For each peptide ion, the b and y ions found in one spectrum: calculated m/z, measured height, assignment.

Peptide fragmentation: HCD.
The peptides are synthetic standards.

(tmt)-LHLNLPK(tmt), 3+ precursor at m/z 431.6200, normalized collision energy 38
473.328 | 100 (y2)
480.313 | 88 (b2)
354.224 | 50 (b4^2+)
376.276 | 40 (y1)
343.254 | 29 (b1)
240.660 | 28 (b2^2+)
237.168 | 17 (y2^2+)
297.202 | 15 (b3^2+)
707.440 | 12 (b4)
593.397 | 10 (b3)
586.413 | 4 (y3)
410.766 | 3 (b5^2+)
700.456 | 2 (y4)

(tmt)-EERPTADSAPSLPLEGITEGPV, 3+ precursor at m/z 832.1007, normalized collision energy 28
742.383 | 100 (b12^2+)
215.139 | 70 (y2)
940.484 | 55 (b16^2+)
997.026 | 49 (b17^2+)
1140.581 | 47 (b20^2+)
272.160 | 40 (y3)
911.973 | 36 (b15^2+)
1112.071 | 36 (b19^2+)
1047.549 | 26 (b18^2+)
847.452 | 23 (b14^2+)
685.841 | 22 (b11^2+)
593.799 | 19 (b9^2+)
1011.536 | 16 (y10)
502.251 | 15 (y5)
1483.759 | 10 (b12)
401.203 | 9 (y4)
790.910 | 7 (b13^2+)
514.764 | 6 (b7^2+)
1028.521 | 6 (b7)
1186.590 | 5 (b9)
558.280 | 4 (b8^2+)
672.356 | 3 (y7)
1308.705 | 3 (y13)

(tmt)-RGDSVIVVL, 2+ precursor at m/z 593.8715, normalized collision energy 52
323.180 | 100 (b4^2+)
558.320 | 63 (b3)
645.352 | 61 (b4)
744.420 | 45 (b5)
372.714 | 29 (b5^2+)
386.271 | 22 (b1)
857.504 | 10 (b6)
132.102 | 8 (y1)
231.170 | 8 (y2)
429.256 | 8 (b6^2+)
443.293 | 6 (b2)

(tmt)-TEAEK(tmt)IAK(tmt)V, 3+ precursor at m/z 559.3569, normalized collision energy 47
460.260 | 100 (b2)
546.381 | 88 (y3)
660.340 | 67 (b4)
331.218 | 62 (b1)
475.344 | 51 (y2)
509.303 | 47 (b5^2+)
531.298 | 45 (b3)
659.465 | 39 (y4)
565.845 | 21 (b6^2+)
601.363 | 15 (b7^2+)
608.905 | 13 (y7^2+)
673.426 | 12 (y8^2+)
508.865 | 11 (y5^2+)
1017.598 | 7 (b5)
573.387 | 6 (y6^2+)
330.236 | 2 (y4^2+)

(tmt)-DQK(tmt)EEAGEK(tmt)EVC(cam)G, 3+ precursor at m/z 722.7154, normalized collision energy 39
345.197 | 100 (b1)
544.803 | 64 (b5^2+)
480.282 | 40 (b4^2+)
236.070 | 35 (y2)
673.354 | 34 (b8^2+)
1007.503 | 25 (y7)
580.322 | 20 (b6^2+)
821.439 | 20 (y5)
473.256 | 19 (b2)
1078.540 | 17 (y8)
911.474 | 16 (y12^2+)
415.760 | 14 (b3^2+)
608.832 | 9 (b7^2+)
1207.583 | 9 (y9)
847.445 | 6 (y11^2+)
916.504 | 6 (b10^2+)
1088.599 | 6 (b5)
1336.625 | 6 (y10)
851.983 | 5 (b9^2+)
959.556 | 5 (b4)
1345.700 | 5 (b8)
335.138 | 4 (y3)
950.481 | 4 (y6)
1159.636 | 4 (b6)
1216.657 | 3 (b7)

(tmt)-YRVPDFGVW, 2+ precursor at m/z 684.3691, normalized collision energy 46
430.745 | 100 (b5^2+)
860.483 | 47 (b5)
205.097 | 32 (y1)
549.335 | 25 (b2)
393.234 | 23 (b1)
532.790 | 13 (b7^2+)
1064.573 | 11 (b7)
488.256 | 10 (y8^2+)
1007.551 | 7 (b6)
304.166 | 5 (y2)
373.232 | 5 (b4^2+)
648.403 | 5 (b3)
745.456 | 3 (b4)
720.335 | 2 (y6)

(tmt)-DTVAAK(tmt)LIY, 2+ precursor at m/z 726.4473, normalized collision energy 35
579.368 | 100 (b7^2+)
635.910 | 83 (b8^2+)
522.826 | 63 (b6^2+)
345.197 | 29 (b1)
616.350 | 19 (b4)
446.245 | 18 (b2)
545.313 | 18 (b3)
687.387 | 15 (b5)
907.581 | 10 (y6)
836.544 | 8 (y5)
1107.698 | 7 (y8)
765.507 | 6 (y4)
1006.650 | 4 (y7)

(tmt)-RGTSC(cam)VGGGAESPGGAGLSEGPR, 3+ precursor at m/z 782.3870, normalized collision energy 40
997.506 | 100 (y11)
900.453 | 76 (y10)
531.272 | 68 (b9^2+)
631.311 | 54 (b11^2+)
329.193 | 41 (y3)
1084.538 | 34 (y12)
566.790 | 28 (b10^2+)
715.373 | 28 (y7)
843.432 | 24 (y9)
499.257 | 19 (y11^2+)
545.268 | 19 (y5)
175.119 | 17 (y1)
396.205 | 17 (b5^2+)
1261.616 | 17 (b11)
502.761 | 16 (b8^2+)
474.250 | 14 (b7^2+)
674.827 | 13 (b12^2+)
786.410 | 13 (y8)
844.405 | 13 (b17^2+)
1061.536 | 12 (b9)
1132.573 | 12 (b10)
445.739 | 9 (b6^2+)
1455.682 | 9 (y17)
658.352 | 8 (y6)
272.172 | 7 (y2)
947.493 | 7 (b7)
386.271 | 6 (b1)
1348.648 | 6 (b12)

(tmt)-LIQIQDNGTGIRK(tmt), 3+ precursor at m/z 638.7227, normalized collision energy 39
487.801 | 100 (y7^2+)
343.254 | 68 (b1)
584.397 | 60 (b3)
456.338 | 44 (b2)
376.276 | 42 (y1)
697.481 | 22 (b4)
786.457 | 22 (y12^2+)
940.567 | 20 (b6)
665.886 | 13 (y10^2+)
729.915 | 11 (y11^2+)
974.594 | 10 (y7)
825.540 | 8 (b5)
1217.680 | 8 (y9)
430.779 | 7 (y6^2+)
609.344 | 6 (y9^2+)
545.314 | 4 (y8^2+)
1330.764 | 4 (y10)
402.269 | 3 (y5^2+)
532.377 | 3 (y2)
702.482 | 3 (y4)
769.946 | 3 (b12^2+)
1089.621 | 3 (y8)

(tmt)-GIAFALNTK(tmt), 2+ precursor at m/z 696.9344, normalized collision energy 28
400.276 | 100 (b2)
689.418 | 86 (b5)
618.381 | 73 (b4)
775.488 | 71 (y5)
376.276 | 70 (y1)
471.313 | 69 (b3)
922.556 | 67 (y6)
993.593 | 67 (y7)
591.366 | 66 (y3)
704.450 | 55 (y4)
477.323 | 54 (y2)
802.502 | 54 (b6)
287.192 | 30 (b1)
1017.593 | 26 (b8)
916.545 | 25 (b7)

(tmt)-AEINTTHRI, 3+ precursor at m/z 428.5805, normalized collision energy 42
430.250 | 100 (b2)
301.207 | 40 (b1)
425.262 | 20 (y3)
543.334 | 17 (b3)
526.310 | 12 (y4)
288.203 | 10 (y2)
657.377 | 9 (b4)
213.135 | 7 (y3^2+)
627.357 | 6 (y5)
741.400 | 3 (y6)

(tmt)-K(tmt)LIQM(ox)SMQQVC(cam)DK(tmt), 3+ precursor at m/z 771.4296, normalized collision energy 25
651.333 | 100 (y3)
781.944 | 83 (b9^2+)
831.478 | 72 (b10^2+)
717.914 | 61 (b8^2+)
376.276 | 56 (y1)
878.460 | 39 (y5)
653.885 | 33 (b7^2+)
969.007 | 33 (b12^2+)
491.303 | 28 (y2)
1006.519 | 28 (y6)
407.302 | 22 (b3^2+)
471.331 | 22 (b4^2+)
544.849 | 17 (b5^2+)
588.365 | 17 (b6^2+)
503.763 | 11 (y6^2+)
941.655 | 11 (b4)
1137.559 | 11 (y7)
326.170 | 6 (y3^2+)
350.760 | 6 (b2^2+)

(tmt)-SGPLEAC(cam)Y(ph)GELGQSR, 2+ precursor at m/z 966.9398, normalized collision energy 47
317.202 | 100 (b1)
374.224 | 99 (b2)
175.119 | 86 (y1)
713.403 | 72 (b5)
584.361 | 52 (b4)
560.315 | 45 (y5)
262.151 | 36 (y2)
447.231 | 34 (y4)
784.440 | 33 (b6)
471.276 | 22 (b3)
944.471 | 15 (b7)
390.210 | 14 (y3)
746.379 | 13 (y7)
689.358 | 4 (y6)
989.409 | 3 (y8)
1244.522 | 3 (b9)